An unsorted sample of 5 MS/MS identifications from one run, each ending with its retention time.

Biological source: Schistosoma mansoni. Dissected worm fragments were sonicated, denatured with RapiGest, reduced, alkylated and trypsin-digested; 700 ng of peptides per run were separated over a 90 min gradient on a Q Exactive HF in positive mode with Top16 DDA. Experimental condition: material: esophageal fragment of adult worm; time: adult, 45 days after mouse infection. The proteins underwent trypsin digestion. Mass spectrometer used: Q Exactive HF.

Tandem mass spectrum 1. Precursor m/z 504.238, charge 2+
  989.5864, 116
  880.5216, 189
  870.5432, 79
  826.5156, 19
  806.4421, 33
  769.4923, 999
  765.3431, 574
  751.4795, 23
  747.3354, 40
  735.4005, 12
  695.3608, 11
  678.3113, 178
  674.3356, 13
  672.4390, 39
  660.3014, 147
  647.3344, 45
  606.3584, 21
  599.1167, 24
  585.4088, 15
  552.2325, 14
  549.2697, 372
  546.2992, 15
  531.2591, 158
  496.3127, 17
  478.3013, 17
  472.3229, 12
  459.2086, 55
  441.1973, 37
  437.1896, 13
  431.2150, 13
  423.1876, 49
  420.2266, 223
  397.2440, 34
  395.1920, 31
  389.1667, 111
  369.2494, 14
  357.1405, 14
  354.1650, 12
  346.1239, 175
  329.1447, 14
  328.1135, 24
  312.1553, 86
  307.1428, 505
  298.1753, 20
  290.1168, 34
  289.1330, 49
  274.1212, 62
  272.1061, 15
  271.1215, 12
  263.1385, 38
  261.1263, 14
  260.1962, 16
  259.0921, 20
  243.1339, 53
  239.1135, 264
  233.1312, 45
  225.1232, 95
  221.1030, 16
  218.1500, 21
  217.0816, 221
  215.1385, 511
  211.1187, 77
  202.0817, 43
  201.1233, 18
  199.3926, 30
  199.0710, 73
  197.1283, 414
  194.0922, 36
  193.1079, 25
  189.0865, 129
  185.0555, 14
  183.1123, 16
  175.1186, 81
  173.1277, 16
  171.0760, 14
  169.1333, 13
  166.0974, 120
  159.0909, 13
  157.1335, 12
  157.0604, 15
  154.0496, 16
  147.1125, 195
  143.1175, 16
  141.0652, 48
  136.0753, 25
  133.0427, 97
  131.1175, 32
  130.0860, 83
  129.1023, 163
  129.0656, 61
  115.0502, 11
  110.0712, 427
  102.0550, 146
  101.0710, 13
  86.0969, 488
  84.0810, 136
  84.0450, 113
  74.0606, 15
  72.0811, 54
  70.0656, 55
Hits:
#1 ELSEELC(+57.02)K, 99%
Annotated peaks: 147.1125 = y1, 307.1428 = y2, 420.2266 = y3, 549.2697 = y4, 678.3113 = y5, 765.3431 = y6, 243.1339 = b2, 459.2086 = b4, 129.1023 = y1-18, 130.0860 = y1-17, 289.1330 = y2-18, 290.1168 = y2-17, 531.2591 = y4-18, 660.3014 = y5-18, 747.3354 = y6-18, 225.1232 = b2-18, 312.1553 = b3-18, 441.1973 = b4-18, 102.0550 = a1, 215.1385 = a2, 431.2150 = a4, 173.1277 = int(LS-28), 183.1123 = int(LS-18), 189.0865 = int(SE-28), 199.0710 = int(SE-18), 201.1233 = int(LS), 217.0816 = int(SE), 259.0921 = int(EE), 274.1212 = int(LC(+57.02)), 328.1135 = int(SEE-18), 346.1239 = int(SEE), 84.0450 = immonium E-18, 84.0810 = immonium K-17, 86.0969 = immonium L/I, 133.0427 = immonium C(cam)
Probable co-eluting peptide: HTPSIVVVR/2 at m/z 504.30, with 175.1186 = y1, 239.1135 = b2, 472.3229 = y4, 585.4088 = y5, 672.4390 = y6, 769.4923 = y7, 870.5432 = y8
RT (min): 31.7

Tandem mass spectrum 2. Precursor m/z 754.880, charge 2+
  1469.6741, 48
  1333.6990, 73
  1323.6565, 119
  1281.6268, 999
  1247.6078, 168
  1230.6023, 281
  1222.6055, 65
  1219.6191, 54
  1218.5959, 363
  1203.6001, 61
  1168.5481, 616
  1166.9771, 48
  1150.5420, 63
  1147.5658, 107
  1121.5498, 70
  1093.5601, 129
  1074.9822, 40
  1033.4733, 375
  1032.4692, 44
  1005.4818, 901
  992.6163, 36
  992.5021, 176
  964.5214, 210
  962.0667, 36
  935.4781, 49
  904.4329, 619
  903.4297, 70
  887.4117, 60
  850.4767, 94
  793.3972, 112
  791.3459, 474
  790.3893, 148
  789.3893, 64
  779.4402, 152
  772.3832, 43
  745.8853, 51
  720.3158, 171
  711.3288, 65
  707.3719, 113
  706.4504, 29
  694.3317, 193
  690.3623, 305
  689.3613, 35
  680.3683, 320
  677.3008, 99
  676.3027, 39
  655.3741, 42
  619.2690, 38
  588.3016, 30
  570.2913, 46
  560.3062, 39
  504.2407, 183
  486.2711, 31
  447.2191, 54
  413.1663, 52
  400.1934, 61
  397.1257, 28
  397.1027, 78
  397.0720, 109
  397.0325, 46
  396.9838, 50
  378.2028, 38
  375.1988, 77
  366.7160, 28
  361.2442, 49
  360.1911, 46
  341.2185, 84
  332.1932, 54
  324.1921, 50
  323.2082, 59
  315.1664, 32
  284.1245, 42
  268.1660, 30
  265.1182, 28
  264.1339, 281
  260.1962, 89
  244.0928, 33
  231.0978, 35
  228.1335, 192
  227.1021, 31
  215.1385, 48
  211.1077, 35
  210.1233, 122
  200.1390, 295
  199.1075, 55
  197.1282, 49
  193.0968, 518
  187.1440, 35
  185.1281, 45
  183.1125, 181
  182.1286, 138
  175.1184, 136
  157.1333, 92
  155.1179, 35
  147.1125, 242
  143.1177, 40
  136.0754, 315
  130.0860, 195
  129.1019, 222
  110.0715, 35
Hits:
#1 QVLYTLATDEAER, 99%
Annotated peaks: 175.1184 = y1, 375.1988 = y3, 504.2407 = y4, 619.2690 = y5, 720.3158 = y6, 791.3459 = y7, 904.4329 = y8, 1005.4818 = y9, 1168.5481 = y10, 1281.6268 = y11, 228.1335 = b2, 341.2185 = b3, 887.4117 = y8-17, 1150.5420 = y10-18, 210.1233 = b2-18, 211.1077 = b2-17, 323.2082 = b3-18, 324.1921 = b3-17, 486.2711 = b4-18, 588.3016 = b5-17, 200.1390 = a2, 745.8853 = precursor-18^2, 157.1333 = int(LA-28), 185.1281 = int(LA), 187.1440 = int(TL-28), 197.1282 = int(TL-18), 215.1385 = int(TL), 265.1182 = int(YT), 360.1911 = int(LYT-18), 378.2028 = int(LYT), 136.0754 = immonium Y
Probable co-eluting peptide: RQDFEINELTIK/2 at m/z 753.40, with 147.1125 = y1, 260.1962 = y2, 361.2442 = y3, 400.1934 = b3, 676.3027 = b5, 789.3893 = b6, 903.4297 = b7, 1032.4692 = b8
RT (min): 50.5

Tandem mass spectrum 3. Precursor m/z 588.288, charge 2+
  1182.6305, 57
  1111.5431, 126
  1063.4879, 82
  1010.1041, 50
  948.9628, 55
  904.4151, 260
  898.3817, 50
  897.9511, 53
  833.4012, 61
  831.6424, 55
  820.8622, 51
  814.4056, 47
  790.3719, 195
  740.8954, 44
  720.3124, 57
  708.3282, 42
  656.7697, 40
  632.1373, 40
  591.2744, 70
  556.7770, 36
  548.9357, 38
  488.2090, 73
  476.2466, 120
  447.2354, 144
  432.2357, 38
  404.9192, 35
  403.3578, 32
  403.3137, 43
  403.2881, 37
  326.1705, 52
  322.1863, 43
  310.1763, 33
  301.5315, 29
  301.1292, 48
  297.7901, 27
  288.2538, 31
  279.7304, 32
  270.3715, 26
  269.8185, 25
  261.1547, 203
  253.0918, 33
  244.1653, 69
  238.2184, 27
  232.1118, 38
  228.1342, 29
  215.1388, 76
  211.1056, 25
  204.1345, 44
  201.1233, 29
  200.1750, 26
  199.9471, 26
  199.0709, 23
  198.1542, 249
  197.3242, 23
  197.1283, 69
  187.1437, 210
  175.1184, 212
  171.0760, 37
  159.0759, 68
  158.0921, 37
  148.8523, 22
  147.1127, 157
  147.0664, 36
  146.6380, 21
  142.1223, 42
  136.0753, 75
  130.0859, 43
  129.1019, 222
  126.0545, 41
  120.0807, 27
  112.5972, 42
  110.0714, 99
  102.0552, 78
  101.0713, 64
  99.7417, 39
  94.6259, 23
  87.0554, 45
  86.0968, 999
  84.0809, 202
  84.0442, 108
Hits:
#1 SALNEVDHYK, 99%
Annotated peaks: 147.1127 = y1, 310.1763 = y2, 447.2354 = y3, 790.3719 = y6, 904.4151 = y7, 159.0759 = b2, 129.1019 = y1-18, 130.0859 = y1-17, 244.1653 = a3, 84.0442 = immonium E-18, 84.0809 = immonium K-17, 86.0968 = immonium L/I, 87.0554 = immonium N, 102.0552 = immonium E, 110.0714 = immonium H, 136.0753 = immonium Y
RT (min): 30.5

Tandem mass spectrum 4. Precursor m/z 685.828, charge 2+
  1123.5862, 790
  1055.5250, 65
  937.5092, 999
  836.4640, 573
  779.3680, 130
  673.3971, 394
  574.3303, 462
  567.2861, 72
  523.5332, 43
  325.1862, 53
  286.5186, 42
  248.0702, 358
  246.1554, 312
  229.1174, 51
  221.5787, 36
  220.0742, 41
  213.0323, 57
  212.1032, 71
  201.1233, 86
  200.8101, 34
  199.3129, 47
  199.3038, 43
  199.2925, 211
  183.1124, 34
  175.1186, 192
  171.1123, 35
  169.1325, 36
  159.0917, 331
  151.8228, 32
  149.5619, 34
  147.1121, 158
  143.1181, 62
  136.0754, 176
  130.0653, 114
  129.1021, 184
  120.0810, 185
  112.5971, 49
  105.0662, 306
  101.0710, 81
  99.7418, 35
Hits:
#1 SC(+57.02)WTYVSQLAR, 99%
Annotated peaks: 175.1186 = y1, 246.1554 = y2, 574.3303 = y5, 673.3971 = y6, 836.4640 = y7, 937.5092 = y8, 1123.5862 = y9, 248.0702 = b2, 220.0742 = a2, 101.0710 = immonium Q, 136.0754 = immonium Y, 159.0917 = immonium W
RT (min): 54.8

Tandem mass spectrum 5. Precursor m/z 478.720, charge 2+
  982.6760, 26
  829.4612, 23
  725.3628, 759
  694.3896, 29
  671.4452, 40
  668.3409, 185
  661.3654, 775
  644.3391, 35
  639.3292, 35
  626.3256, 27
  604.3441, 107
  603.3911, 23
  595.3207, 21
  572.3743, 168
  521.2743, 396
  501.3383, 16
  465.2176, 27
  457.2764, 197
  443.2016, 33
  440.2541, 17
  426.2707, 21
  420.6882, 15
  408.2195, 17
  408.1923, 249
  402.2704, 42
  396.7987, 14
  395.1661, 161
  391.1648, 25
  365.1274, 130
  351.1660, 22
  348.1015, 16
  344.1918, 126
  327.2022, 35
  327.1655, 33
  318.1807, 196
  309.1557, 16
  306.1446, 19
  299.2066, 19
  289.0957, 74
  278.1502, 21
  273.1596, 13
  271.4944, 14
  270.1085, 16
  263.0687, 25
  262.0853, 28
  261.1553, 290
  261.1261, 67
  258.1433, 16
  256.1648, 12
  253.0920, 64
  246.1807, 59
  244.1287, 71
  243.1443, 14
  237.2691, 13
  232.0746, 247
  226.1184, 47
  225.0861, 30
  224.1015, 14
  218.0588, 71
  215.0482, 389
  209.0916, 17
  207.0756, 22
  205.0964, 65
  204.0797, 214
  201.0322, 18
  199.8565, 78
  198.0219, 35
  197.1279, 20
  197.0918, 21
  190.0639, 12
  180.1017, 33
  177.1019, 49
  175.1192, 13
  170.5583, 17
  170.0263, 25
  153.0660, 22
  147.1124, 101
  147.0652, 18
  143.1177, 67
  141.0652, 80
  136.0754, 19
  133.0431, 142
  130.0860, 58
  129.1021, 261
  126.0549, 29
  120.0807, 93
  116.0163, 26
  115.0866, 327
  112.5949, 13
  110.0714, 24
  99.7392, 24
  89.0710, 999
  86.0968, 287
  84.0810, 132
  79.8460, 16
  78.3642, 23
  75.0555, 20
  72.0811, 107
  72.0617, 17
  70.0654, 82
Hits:
#1 AC(+57.02)GFLM(+15.99)NK, 99%
Annotated peaks: 147.1124 = y1, 261.1553 = y2, 408.1923 = y3, 521.2743 = y4, 668.3409 = y5, 725.3628 = y6, 443.2016 = y7^2, 232.0746 = b2, 289.0957 = b3, 129.1021 = y1-18, 130.0860 = y1-17, 243.1443 = y2-18, 244.1287 = y2-17, 344.1918 = y3-64, 391.1648 = y3-17, 457.2764 = y4-64, 604.3441 = y5-64, 661.3654 = y6-64, 204.0797 = a2, 318.1807 = int(GFL), 365.1274 = int(C(+57.02)GF), 465.2176 = int(GFLM(+15.99)), 84.0810 = immonium K-17, 86.0968 = immonium L/I, 120.0807 = immonium F, 133.0431 = immonium C(cam)
RT (min): 31.5